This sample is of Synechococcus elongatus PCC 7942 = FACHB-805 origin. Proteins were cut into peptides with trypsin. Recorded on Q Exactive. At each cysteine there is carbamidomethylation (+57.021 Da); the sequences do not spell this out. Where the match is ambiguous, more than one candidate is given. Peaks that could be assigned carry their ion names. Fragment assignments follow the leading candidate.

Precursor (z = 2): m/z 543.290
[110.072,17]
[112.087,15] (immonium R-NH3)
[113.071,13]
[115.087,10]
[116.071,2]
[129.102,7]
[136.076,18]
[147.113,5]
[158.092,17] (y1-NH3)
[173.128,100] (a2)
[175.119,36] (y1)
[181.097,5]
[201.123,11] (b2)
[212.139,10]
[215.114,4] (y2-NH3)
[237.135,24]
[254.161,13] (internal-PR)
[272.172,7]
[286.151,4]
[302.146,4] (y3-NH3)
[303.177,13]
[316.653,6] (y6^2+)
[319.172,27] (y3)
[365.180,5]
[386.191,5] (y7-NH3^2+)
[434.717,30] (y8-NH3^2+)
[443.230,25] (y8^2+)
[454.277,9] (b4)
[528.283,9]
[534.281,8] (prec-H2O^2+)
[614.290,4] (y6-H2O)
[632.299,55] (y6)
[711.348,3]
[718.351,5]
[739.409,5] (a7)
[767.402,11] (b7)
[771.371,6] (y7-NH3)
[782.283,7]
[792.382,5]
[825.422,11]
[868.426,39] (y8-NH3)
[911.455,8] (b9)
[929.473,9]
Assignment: SLPRPSESGR
How sure: high, 90%
Modifications: none; Molecular formula: C44H76N16O16; Theoretical neutral mass: 1084.5625 Da; Explained intensity: 70%; Source protein: Uncharacterized AAA domain-containing protein ycf46 (Synpcc7942_0417, Q31R70); Order not shown by the fragments: S1-L2, P3-R4, P5-E7, S8-G9